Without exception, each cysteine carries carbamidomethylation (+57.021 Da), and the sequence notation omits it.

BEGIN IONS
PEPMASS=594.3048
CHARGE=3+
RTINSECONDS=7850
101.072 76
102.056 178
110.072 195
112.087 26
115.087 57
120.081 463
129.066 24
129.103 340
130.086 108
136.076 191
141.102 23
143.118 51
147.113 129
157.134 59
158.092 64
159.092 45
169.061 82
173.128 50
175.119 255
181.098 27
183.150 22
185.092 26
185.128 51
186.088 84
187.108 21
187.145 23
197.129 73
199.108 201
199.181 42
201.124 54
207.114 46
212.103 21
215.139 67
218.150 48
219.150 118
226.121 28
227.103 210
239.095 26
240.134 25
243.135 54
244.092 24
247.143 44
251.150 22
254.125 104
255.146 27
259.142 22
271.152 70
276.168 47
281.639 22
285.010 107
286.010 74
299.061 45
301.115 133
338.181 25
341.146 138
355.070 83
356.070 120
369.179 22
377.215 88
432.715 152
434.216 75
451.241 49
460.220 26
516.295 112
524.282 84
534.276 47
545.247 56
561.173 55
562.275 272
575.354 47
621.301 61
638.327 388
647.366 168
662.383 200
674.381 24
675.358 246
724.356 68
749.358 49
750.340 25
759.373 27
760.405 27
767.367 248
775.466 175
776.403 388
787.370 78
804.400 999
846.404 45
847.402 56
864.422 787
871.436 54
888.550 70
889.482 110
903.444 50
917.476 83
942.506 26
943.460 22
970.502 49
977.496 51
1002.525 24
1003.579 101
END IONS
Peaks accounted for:
- 175.12: y(1)
- 276.17: y(2)
- 377.22: y(3)
- 524.28: y(4)
- 638.33: y(5)
- 767.37: y(6)
- 864.42: y(7)
- 432.72: y(7) 2+
- 977.50: y(8)
- 271.15: b(2)
- 434.22: b(3)
- 562.28: b(4)
- 281.64: b(4) 2+
- 675.36: b(5)
- 338.18: b(5) 2+
- 804.40: b(6)
- 917.48: b(7)
- 158.09: y(1)-NH3
- 259.14: y(2)-NH3
- 621.30: y(5)-NH3
- 749.36: y(6)-H2O
- 750.34: y(6)-NH3
- 846.40: y(7)-H2O
- 847.40: y(7)-NH3
- 254.13: b(2)-NH3
- 545.25: b(4)-NH3
- 787.37: b(6)-NH3
- 534.28: a(4)
- 647.37: a(5)
- 776.40: a(6)
- 199.11: int. PE-CO
- 215.14: int. LE-CO
- 227.10: int. PE
- 243.14: int. LE
- 244.09: int. EN
- 341.15: int. PEN
- 101.07: Q immonium
- 102.06: E immonium
- 112.09: R-NH3 immonium
- 120.08: F immonium
- 136.08: Y immonium
Candidate: NRYQLEIPENFTTR, confident, 99%
PTMs: none
Formula: C78H121N23O25
Theoretical neutral mass: 1779.8904 Da
Precursor mass error: +1.2 ppm
Matched intensity: 63%
Bond coverage: 12 of 13
From protein: DNA mismatch repair protein Msh6 (MSH6, P52701)
Residues: 975-988

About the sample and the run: Derived from Homo sapiens. Recorded for this sample: material: peripheral blood mononuclear cells; treatment: inflammatory stimulation; extract: cytoplasmic protein fraction; method: Q Exactive, shotgun LC-MS/MS. Digestion was done with trypsin. Fragmentation was carried out by HCD.